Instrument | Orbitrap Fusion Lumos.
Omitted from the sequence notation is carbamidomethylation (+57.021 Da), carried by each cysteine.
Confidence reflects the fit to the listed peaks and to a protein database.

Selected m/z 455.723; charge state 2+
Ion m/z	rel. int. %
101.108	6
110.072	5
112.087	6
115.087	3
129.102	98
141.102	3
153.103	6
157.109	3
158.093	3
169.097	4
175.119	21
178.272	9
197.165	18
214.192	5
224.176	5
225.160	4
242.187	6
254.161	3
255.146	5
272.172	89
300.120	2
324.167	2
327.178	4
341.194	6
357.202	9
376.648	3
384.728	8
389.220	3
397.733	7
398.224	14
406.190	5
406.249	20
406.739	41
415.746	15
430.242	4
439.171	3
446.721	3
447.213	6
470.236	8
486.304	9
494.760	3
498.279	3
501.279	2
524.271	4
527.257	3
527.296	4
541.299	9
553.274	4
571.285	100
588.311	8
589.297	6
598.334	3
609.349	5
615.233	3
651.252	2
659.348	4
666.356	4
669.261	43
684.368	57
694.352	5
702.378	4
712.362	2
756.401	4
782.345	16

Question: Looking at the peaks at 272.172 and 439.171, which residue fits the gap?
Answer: The interval measures 166.999 and matches serine (S) with phosphorylation, residue mass 166.998.

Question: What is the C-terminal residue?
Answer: Arginine [R].

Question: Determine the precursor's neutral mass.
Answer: It is 909.431 Da, since (m/z − 1.00728) × 2 gives that value.

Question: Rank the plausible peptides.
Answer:
* KITES[Phospho]PR 0.99

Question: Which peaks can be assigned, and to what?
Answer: 101.11 is a(1) | 112.09 is immonium R-NH3 | 157.11 is y(1)-H2O | 158.09 is y(1)-NH3 | 175.12 is y(1) | 214.19 is a(2) | 224.18 is b(2)-H2O | 225.16 is b(2)-NH3 | 242.19 is b(2) | 254.16 is y(2)-H2O | 255.15 is y(2)-NH3 | 272.17 is y(2) | 341.19 is y(3)-H3PO4 | 406.74 is p-H3PO4^2 | 439.17 is y(3) | 446.72 is p-H2O^2 | 447.21 is p-NH3^2 | 470.24 is y(4)-H3PO4 | 541.30 is b(5)-H3PO4 | 571.29 is y(5)-H3PO4 | 651.25 is y(5)-H2O | 669.26 is y(5) | 684.37 is y(6)-H3PO4 | 782.35 is y(6)

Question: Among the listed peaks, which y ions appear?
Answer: y1, y2, y3, y5 and y6.